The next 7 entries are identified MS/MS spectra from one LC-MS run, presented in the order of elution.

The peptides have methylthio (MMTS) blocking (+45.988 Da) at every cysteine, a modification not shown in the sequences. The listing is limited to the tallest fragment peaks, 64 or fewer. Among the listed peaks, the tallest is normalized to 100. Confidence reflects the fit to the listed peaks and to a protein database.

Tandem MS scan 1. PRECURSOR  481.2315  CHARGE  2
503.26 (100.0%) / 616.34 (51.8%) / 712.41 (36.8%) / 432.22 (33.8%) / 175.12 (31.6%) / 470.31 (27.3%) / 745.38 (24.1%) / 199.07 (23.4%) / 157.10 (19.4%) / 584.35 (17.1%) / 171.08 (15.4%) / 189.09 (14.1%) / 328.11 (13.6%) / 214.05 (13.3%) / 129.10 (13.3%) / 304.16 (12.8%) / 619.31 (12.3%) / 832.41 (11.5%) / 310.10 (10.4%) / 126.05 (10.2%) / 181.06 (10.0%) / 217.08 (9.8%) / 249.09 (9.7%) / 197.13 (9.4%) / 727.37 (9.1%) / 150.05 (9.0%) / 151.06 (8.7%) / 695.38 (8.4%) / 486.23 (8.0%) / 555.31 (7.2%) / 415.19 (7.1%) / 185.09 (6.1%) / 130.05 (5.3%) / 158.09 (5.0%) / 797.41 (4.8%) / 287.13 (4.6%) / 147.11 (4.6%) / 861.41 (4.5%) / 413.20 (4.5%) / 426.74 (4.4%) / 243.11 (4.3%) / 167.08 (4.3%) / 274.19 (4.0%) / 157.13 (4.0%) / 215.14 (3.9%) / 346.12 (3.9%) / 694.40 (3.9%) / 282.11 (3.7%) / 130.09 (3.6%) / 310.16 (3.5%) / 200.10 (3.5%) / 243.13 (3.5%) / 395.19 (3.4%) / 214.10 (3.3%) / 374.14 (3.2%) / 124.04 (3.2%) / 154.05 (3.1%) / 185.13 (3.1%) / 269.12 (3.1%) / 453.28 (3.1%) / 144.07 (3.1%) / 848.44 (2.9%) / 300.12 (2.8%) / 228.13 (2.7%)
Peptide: ESELAQER (99%)
Peaks accounted for:
m/z 157.13: internal LA-CO
m/z 158.09: y1-NH3
m/z 175.12: y1
m/z 185.13: internal LA
m/z 189.09: a2
m/z 199.07: b2-H2O
m/z 200.10: internal AQ
m/z 215.14: internal EL-CO
m/z 217.08: b2
m/z 243.13: internal EL
m/z 287.13: y2-NH3
m/z 304.16: y2
m/z 328.11: b3-H2O
m/z 346.12: b3
m/z 415.19: y3-NH3
m/z 432.22: y3
m/z 486.23: y4-NH3
m/z 503.26: y4
m/z 616.34: y5
m/z 727.37: y6-H2O
m/z 745.38: y6
m/z 832.41: y7

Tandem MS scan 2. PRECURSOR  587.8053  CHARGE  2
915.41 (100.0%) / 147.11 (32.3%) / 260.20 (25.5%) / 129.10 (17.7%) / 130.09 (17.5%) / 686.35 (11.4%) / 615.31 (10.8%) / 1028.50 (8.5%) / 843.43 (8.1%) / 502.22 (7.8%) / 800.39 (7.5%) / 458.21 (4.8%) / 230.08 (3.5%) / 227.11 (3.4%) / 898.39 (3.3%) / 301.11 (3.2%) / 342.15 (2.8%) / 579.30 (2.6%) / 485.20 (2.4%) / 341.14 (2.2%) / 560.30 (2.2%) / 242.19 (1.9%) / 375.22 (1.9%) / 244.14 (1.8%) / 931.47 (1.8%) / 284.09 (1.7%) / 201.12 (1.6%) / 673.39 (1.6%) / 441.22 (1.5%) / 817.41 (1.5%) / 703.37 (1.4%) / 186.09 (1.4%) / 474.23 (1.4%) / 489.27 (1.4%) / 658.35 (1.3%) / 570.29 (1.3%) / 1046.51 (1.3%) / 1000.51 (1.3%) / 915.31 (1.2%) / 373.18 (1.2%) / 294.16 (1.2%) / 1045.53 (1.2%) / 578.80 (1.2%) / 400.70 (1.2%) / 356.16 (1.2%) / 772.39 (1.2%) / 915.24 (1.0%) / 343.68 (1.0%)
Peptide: SREEIANDIK (99%)
Peaks accounted for:
m/z 129.10: y1-H2O
m/z 130.09: y1-NH3
m/z 147.11: y1
m/z 186.09: internal AN
m/z 227.11: b2-NH3
m/z 230.08: internal ND
m/z 242.19: y2-H2O
m/z 244.14: b2
m/z 260.20: y2
m/z 301.11: internal AND
m/z 343.68: b6 2+
m/z 356.16: b3-NH3
m/z 373.18: b3
m/z 375.22: y3
m/z 400.70: b7 2+
m/z 458.21: b8 2+
m/z 474.23: a4
m/z 485.20: b4-NH3
m/z 489.27: y4
m/z 502.22: b4
m/z 560.30: y5
m/z 578.80: precursor-H2O 2+
m/z 579.30: precursor-NH3 2+
m/z 615.31: b5
m/z 658.35: a6
m/z 673.39: y6
m/z 686.35: b6
m/z 772.39: a7
m/z 800.39: b7
m/z 898.39: b8-NH3
m/z 915.41: b8
m/z 931.47: y8
m/z 1000.51: a9
m/z 1028.50: b9

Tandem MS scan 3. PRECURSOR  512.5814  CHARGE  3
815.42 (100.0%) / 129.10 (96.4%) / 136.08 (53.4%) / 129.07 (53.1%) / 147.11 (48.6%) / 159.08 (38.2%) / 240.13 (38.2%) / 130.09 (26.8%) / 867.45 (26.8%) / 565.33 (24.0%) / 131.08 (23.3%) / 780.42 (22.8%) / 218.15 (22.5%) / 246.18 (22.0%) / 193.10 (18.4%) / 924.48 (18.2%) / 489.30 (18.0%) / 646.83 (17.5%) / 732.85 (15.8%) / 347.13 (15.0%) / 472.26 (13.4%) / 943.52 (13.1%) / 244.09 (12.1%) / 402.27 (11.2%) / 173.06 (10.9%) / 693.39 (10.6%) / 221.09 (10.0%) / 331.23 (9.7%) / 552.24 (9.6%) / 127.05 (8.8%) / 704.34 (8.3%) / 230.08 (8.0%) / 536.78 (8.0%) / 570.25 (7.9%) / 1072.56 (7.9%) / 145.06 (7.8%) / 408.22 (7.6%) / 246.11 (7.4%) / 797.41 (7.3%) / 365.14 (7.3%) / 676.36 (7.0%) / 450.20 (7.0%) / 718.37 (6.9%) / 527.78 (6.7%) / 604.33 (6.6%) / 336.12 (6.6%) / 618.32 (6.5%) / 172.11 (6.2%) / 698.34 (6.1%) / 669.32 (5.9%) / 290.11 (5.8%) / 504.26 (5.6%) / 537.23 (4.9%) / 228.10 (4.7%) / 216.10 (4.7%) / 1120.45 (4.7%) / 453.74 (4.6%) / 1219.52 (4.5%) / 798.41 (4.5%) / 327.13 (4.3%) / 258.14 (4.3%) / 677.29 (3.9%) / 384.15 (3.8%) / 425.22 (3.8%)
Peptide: AGDGYEKPNDGSVVK (99%)
Peaks accounted for:
m/z 127.05: internal GS-H2O
m/z 129.07: b2
m/z 129.10: y1-H2O
m/z 130.09: y1-NH3
m/z 136.08: imm. Y
m/z 145.06: internal GS
m/z 147.11: y1
m/z 173.06: internal GD
m/z 193.10: internal GY-CO
m/z 216.10: a3
m/z 221.09: internal GY
m/z 230.08: internal ND
m/z 240.13: internal EK-H2O
m/z 244.09: b3
m/z 246.18: y2
m/z 258.14: internal EK
m/z 327.13: internal PND
m/z 336.12: internal DGY
m/z 384.15: internal PNDG
m/z 408.22: y8 2+
m/z 472.26: y9 2+
m/z 489.30: y5
m/z 527.78: y10-H2O 2+
m/z 536.78: y10 2+
m/z 570.25: internal PNDGSV
m/z 604.33: y6
m/z 618.32: y11 2+
m/z 646.83: y12 2+
m/z 704.34: y13 2+
m/z 718.37: y7
m/z 732.85: y14 2+
m/z 797.41: y8-H2O
m/z 815.42: y8
m/z 943.52: y9
m/z 1072.56: y10
Further peaks fit a co-eluting peptide: TGSSQYAIAK (2+), giving b2 159.08, y2 218.15, b3 246.11, y3 331.23, y4 402.27, y5 565.33, y6 693.39, y7 780.42, y8 867.45, y9 924.48

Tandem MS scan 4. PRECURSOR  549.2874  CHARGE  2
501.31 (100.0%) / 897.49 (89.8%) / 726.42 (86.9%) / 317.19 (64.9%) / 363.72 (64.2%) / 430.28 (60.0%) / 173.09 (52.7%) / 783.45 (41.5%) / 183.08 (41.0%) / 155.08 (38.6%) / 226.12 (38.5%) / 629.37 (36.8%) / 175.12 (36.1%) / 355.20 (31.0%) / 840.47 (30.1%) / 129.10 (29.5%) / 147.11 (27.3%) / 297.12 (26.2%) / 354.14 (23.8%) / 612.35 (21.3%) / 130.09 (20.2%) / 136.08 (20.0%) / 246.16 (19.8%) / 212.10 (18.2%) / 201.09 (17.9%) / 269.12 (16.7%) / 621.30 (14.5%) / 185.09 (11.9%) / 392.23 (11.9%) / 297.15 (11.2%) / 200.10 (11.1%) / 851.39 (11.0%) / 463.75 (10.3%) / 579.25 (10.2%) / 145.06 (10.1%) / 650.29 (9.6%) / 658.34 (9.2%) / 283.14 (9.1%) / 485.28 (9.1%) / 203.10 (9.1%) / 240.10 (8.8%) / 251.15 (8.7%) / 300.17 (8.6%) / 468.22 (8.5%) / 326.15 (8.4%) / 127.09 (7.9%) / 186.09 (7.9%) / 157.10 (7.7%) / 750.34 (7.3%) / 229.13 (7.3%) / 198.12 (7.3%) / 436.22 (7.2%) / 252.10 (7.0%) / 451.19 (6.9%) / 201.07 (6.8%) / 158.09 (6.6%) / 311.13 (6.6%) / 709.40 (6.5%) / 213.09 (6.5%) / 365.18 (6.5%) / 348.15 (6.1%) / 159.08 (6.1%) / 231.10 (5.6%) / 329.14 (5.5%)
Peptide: EAGGGPQAIAAR (99%)
Peaks accounted for:
m/z 127.09: internal GP-CO
m/z 155.08: internal GP
m/z 158.09: y1-NH3
m/z 173.09: a2
m/z 175.12: y1
m/z 183.08: b2-H2O
m/z 186.09: internal AGG
m/z 198.12: internal PQ-CO
m/z 200.10: internal QA
m/z 201.09: b2
m/z 212.10: internal GGP
m/z 226.12: internal PQ
m/z 229.13: y2-NH3
m/z 240.10: b3-H2O
m/z 246.16: y2
m/z 269.12: internal GGGP
m/z 283.14: internal GPQ
m/z 297.12: b4-H2O
m/z 297.15: internal PQA
m/z 300.17: y3-NH3
m/z 317.19: y3
m/z 354.14: b5-H2O
m/z 355.20: y7-NH3 2+
m/z 363.72: y7 2+
m/z 392.23: y8 2+
m/z 430.28: y4
m/z 451.19: b6-H2O
m/z 501.31: y5
m/z 579.25: b7-H2O
m/z 612.35: y6-NH3
m/z 629.37: y6
m/z 650.29: b8-H2O
m/z 709.40: y7-NH3
m/z 726.42: y7
m/z 783.45: y8
m/z 840.47: y9
m/z 897.49: y10

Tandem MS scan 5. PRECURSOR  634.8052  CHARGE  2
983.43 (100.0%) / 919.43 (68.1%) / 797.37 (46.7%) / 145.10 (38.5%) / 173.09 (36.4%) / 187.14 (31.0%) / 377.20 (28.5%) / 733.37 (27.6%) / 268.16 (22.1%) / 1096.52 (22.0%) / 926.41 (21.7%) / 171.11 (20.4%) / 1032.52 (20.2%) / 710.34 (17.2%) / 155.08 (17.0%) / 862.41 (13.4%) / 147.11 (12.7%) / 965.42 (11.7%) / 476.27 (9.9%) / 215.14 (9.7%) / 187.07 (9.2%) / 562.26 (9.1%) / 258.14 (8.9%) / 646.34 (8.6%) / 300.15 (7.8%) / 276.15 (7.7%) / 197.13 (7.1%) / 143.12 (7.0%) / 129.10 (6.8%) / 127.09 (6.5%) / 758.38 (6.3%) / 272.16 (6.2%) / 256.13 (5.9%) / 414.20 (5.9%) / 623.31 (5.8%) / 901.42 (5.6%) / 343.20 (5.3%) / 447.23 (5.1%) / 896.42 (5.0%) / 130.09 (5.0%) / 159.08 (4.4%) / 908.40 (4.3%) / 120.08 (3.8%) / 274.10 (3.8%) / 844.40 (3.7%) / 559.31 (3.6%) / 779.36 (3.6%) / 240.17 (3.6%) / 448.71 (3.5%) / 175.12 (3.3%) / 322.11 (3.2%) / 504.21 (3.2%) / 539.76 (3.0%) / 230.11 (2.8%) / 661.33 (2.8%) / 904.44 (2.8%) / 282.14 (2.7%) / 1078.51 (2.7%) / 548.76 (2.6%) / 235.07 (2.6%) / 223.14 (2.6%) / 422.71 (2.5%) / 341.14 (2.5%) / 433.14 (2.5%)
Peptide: ATLGESSM[Oxidation]VTEK (99%)
Peaks accounted for:
m/z 129.10: y1-H2O
m/z 130.09: y1-NH3
m/z 143.12: internal LG-CO
m/z 145.10: a2
m/z 147.11: y1
m/z 155.08: b2-H2O
m/z 159.08: internal GE-CO
m/z 171.11: internal LG
m/z 173.09: b2
m/z 187.07: internal GE
m/z 187.14: internal TL-CO
m/z 197.13: internal TL-H2O
m/z 215.14: internal TL
m/z 235.07: internal SM[Oxidation]
m/z 258.14: y2-H2O
m/z 268.16: b3-H2O
m/z 272.16: internal TLG
m/z 274.10: internal GES
m/z 276.15: y2
m/z 282.14: internal LGE-H2O
m/z 300.15: internal LGE
m/z 322.11: internal SSM[Oxidation]
m/z 343.20: b4
m/z 377.20: y3
m/z 476.27: y4
m/z 539.76: y10-H2O 2+
m/z 548.76: y10 2+
m/z 559.31: y5-CH4SO
m/z 623.31: y5
m/z 646.34: y6-CH4SO
m/z 710.34: y6
m/z 733.37: y7-CH4SO
m/z 779.36: y7-H2O
m/z 797.37: y7
m/z 862.41: y8-CH4SO
m/z 908.40: y8-H2O
m/z 919.43: y9-CH4SO
m/z 926.41: y8
m/z 965.42: y9-H2O
m/z 983.43: y9
m/z 1032.52: y10-CH4SO
m/z 1078.51: y10-H2O
m/z 1096.52: y10

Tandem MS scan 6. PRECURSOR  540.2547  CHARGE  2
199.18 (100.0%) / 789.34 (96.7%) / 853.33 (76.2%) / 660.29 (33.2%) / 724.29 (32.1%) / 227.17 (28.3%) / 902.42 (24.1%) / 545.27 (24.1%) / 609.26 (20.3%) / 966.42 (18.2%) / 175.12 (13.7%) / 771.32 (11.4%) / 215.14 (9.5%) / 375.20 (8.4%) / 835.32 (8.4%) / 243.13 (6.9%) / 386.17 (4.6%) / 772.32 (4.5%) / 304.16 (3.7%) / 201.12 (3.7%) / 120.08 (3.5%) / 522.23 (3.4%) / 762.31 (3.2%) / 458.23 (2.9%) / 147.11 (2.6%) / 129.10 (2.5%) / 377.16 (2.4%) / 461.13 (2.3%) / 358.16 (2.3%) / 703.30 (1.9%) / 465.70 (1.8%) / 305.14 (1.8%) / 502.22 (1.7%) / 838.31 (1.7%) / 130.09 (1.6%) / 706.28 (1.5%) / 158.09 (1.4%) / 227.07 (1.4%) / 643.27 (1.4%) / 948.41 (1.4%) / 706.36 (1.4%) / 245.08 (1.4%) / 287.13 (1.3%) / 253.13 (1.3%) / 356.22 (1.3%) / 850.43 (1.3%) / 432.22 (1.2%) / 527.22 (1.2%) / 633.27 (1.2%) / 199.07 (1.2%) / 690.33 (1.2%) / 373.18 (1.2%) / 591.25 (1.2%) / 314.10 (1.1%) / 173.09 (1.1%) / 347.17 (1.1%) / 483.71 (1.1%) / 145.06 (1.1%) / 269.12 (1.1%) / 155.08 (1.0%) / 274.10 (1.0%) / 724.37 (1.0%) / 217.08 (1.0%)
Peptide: LLEDSM[Oxidation]AER (99%)
Peaks accounted for:
m/z 158.09: y1-NH3
m/z 175.12: y1
m/z 199.18: a2
m/z 215.14: internal LE-CO
m/z 217.08: internal ED-CO
m/z 227.07: internal ED-H2O
m/z 227.17: b2
m/z 243.13: internal LE
m/z 245.08: internal ED
m/z 287.13: y2-NH3
m/z 304.16: y2
m/z 305.14: y5 2+
m/z 356.22: b3
m/z 358.16: internal LED
m/z 375.20: y3
m/z 458.23: y4-CH4SO
m/z 483.71: y8 2+
m/z 522.23: y4
m/z 545.27: y5-CH4SO
m/z 591.25: y5-H2O
m/z 609.26: y5
m/z 660.29: y6-CH4SO
m/z 706.28: y6-H2O
m/z 724.29: y6
m/z 789.34: y7-CH4SO
m/z 835.32: y7-H2O
m/z 853.33: y7
m/z 902.42: y8-CH4SO
m/z 948.41: y8-H2O
m/z 966.42: y8

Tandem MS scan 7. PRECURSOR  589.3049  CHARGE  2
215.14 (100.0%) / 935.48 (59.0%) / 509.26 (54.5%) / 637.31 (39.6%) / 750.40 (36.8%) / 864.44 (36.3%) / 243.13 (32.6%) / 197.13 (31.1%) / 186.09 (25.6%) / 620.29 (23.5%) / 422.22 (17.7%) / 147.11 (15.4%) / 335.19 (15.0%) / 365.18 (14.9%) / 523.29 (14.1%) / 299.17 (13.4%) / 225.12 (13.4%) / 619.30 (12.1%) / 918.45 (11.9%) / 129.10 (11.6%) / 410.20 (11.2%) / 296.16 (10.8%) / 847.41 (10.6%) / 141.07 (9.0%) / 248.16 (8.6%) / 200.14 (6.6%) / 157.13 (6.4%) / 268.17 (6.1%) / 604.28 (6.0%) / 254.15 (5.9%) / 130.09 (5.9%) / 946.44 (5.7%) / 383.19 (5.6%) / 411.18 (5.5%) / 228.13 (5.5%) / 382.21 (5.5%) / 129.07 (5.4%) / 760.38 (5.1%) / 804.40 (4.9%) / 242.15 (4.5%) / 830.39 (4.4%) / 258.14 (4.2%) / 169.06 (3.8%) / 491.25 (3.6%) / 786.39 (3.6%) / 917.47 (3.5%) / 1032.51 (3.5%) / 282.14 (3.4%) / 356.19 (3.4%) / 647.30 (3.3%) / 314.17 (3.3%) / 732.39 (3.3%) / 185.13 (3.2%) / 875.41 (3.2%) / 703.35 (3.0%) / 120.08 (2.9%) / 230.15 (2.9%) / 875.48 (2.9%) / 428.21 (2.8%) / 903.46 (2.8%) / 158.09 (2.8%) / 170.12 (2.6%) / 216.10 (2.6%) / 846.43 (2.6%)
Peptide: ELANLQSSSTK (99%)
Peaks accounted for:
m/z 129.10: y1-H2O
m/z 130.09: y1-NH3
m/z 147.11: y1
m/z 157.13: internal LA-CO
m/z 158.09: internal AN-CO
m/z 185.13: internal LA
m/z 186.09: internal AN
m/z 200.14: internal NL-CO
m/z 215.14: a2
m/z 216.10: internal QS
m/z 225.12: b2-H2O
m/z 228.13: internal NL
m/z 230.15: y2-H2O
m/z 242.15: internal LQ
m/z 243.13: b2
m/z 248.16: y2
m/z 296.16: b3-H2O
m/z 299.17: internal LAN
m/z 314.17: b3
m/z 335.19: y3
m/z 356.19: internal NLQ
m/z 410.20: b4-H2O
m/z 411.18: b4-NH3
m/z 422.22: y4
m/z 428.21: b4
m/z 491.25: y5-H2O
m/z 509.26: y5
m/z 523.29: b5-H2O
m/z 619.30: y6-H2O
m/z 620.29: y6-NH3
m/z 637.31: y6
m/z 732.39: y7-H2O
m/z 750.40: y7
m/z 846.43: y8-H2O
m/z 847.41: y8-NH3
m/z 864.44: y8
m/z 917.47: y9-H2O
m/z 918.45: y9-NH3
m/z 935.48: y9

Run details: This one is from Marchantia polymorpha. The protease here was trypsin. Instrument: Orbitrap Exploris 480, HCD.